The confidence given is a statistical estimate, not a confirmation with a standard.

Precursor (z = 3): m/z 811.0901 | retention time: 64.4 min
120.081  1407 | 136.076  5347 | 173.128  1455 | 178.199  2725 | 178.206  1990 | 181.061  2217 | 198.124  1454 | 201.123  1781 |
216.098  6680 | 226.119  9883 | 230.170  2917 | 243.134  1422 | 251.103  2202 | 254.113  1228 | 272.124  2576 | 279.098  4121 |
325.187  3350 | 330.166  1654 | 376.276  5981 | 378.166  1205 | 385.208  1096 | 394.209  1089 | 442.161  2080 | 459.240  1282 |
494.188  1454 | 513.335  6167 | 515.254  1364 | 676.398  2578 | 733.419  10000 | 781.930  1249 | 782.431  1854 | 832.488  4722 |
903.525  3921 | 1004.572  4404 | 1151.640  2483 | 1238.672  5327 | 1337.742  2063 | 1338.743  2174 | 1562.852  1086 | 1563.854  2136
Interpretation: SQYDYVLPQVSFTAVGYHK(+229.16), probability 99%
Monoisotopic mass: 2430.2423 Da; Mass error: +2.6 ppm; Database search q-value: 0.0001; Protein match: BOS complex subunit NOMO1 (Nomo1, Q6GQT9); Protein positions: 1113-1131; Measured neutral mass: 2430.248 Da
Annotation: {"y1": 376.28, "y2": 513.34, "y3": 676.40, "y4": 733.42, "y5": 832.49, "y6": 903.53, "y7": 1004.57, "y8": 1151.64, "y9": 1238.67, "y10": 1337.74, "y12": 1562.85, "y12++": 781.93, "b2": 216.10, "b4": 494.19, "internal PQ-CO": 198.12, "internal PQ": 226.12, "internal YD-CO": 251.10, "internal YD": 279.10, "internal PQV": 325.19, "internal DYV": 378.17, "internal YDY": 442.16, "imm(F)": 120.08, "imm(Y)": 136.08, "whole tag": 230.17, "y12++ isotope": 782.43, "y10 isotope": 1338.74}

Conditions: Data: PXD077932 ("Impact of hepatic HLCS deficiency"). The sample was sourced from Mus musculus. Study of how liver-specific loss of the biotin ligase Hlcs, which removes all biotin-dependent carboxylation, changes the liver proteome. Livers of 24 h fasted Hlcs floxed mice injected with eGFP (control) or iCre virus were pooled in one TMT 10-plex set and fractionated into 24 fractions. Conditions of this sample: run type: fraction series; material: liver; genotype: Hlcs floxed; time: 24 h fasted; tmt mix: eGFP-injected control and iCre-injected Hlcs liver knockout; fraction: 5. Proteins were proteolysed with trypsin. The peptide ions were fragmented by HCD; the mass spectrometer was Orbitrap Fusion Lumos.